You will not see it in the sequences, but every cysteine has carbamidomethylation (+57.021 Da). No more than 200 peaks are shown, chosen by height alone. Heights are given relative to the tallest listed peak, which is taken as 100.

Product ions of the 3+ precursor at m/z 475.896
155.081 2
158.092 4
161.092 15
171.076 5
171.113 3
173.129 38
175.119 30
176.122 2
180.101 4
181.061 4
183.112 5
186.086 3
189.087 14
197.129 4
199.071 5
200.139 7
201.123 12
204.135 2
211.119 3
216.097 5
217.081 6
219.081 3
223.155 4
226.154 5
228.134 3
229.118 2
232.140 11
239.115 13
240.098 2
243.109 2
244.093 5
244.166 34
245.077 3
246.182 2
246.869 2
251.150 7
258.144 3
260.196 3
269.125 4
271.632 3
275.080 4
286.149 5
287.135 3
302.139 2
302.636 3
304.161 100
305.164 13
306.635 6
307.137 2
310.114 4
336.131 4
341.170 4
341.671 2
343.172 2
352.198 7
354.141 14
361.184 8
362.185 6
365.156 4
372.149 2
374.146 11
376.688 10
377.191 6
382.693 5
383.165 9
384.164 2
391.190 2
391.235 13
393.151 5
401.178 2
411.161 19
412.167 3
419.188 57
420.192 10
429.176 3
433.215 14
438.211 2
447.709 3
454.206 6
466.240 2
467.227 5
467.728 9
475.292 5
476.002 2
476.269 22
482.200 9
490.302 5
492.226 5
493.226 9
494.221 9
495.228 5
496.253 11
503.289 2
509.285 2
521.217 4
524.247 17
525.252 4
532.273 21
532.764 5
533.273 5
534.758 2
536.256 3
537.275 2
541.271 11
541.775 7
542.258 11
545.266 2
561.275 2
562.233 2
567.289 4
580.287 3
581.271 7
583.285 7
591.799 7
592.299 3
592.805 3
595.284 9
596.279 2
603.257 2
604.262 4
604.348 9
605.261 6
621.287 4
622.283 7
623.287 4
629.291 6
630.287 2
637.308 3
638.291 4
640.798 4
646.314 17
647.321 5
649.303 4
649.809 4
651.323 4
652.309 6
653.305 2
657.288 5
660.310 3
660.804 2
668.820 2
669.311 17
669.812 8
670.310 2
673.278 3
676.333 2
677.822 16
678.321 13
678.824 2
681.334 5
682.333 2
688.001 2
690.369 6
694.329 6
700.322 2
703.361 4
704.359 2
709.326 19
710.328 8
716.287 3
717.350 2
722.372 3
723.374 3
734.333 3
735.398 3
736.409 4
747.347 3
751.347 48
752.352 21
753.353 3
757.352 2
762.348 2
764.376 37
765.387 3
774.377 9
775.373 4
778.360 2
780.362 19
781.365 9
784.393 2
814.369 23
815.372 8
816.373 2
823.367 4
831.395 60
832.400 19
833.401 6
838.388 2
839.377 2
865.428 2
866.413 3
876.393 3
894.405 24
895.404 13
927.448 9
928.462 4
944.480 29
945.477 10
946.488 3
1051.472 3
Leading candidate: AGDTHLGGANIDER
Probability correct: 99%
Modifications: none
Theoretical neutral mass: 1424.6644 Da
Matched intensity: 56%
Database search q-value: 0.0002
Protein match: Chaperone protein DnaK (dnaK, O67118)
Location: 221-234
Protein's organism: Aquifex aeolicus
Termini: one end was not made by the enzyme
Peak annotations:
y1-NH3: 158.092
internal LG: 171.113
y1: 175.119
y1 iso1: 176.122
internal AN: 186.086
internal DT-CO: 189.087
internal DT-H2O: 199.071
internal NI-CO: 200.139
internal ID-CO: 201.123
internal TH-CO: 211.119
a3: 216.097
internal DT: 217.081
internal HL-CO: 223.155
internal NI: 228.134
internal ID: 229.118
internal TH: 239.115
internal GAN: 243.109
b3: 244.093
internal DE: 245.077
internal HL: 251.150
y2-H2O: 286.149
y2-NH3: 287.135
y2: 304.161
y2 iso1: 305.164
internal DTH-H2O: 336.131
internal THL: 352.198
internal DTH: 354.141
y3-H2O: 401.178
internal GDTH: 411.161
internal GDTH iso1: 412.167
y3: 419.188
y3 iso1: 420.192
b10++: 447.709
a5: 454.206
internal DTHL: 467.227
b5: 482.200
y4: 532.273
y10-NH3++: 532.764
y4 iso1: 533.273
y10++: 541.271
y10++ iso1: 541.775
a6: 567.289
y11-NH3++: 583.285
y11++: 591.799
y11++ iso1: 592.299
y11++ iso2: 592.805
b6: 595.284
y5-NH3: 629.291
y12-NH3++: 640.798
y5: 646.314
y5 iso1: 647.321
b7: 652.309
y13-H2O++: 668.820
y13-NH3++: 669.311
y13-NH3++ iso1: 669.812
y13-NH3++ iso2: 670.310
y13++: 677.822
y13++ iso1: 678.321
y13++ iso2: 678.824
a8: 681.334
a8 iso1: 682.333
y6-NH3: 700.322
b8: 709.326
b8 iso1: 710.328
y6: 717.350
y7-NH3: 757.352
b9-H2O: 762.348
y7: 774.377
y7 iso1: 775.373
b9: 780.362
b9 iso1: 781.365
y8-NH3: 814.369
y8-NH3 iso1: 815.372
y8-NH3 iso2: 816.373
y8: 831.395
y8 iso1: 832.400
y8 iso2: 833.401
a10: 866.413
b10-H2O: 876.393
b10: 894.405
b10 iso1: 895.404
y9-NH3: 927.448
y9: 944.480
y9 iso1: 945.477
y9 iso2: 946.488

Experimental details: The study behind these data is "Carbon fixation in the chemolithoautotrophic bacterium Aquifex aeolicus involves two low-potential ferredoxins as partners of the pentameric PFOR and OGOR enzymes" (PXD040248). In terms of species, the sample is from Aquifex aeolicus. The sample: strain: VF5; material: cells; medium: SME mineral medium with thiosulfate under H2/CO2; time: late exponential phase; extract: total protein extract (5% SDS), S-Trap digestion. Digest: trypsin. The mass spectrometer used was Q Exactive, with HCD as the fragmentation method.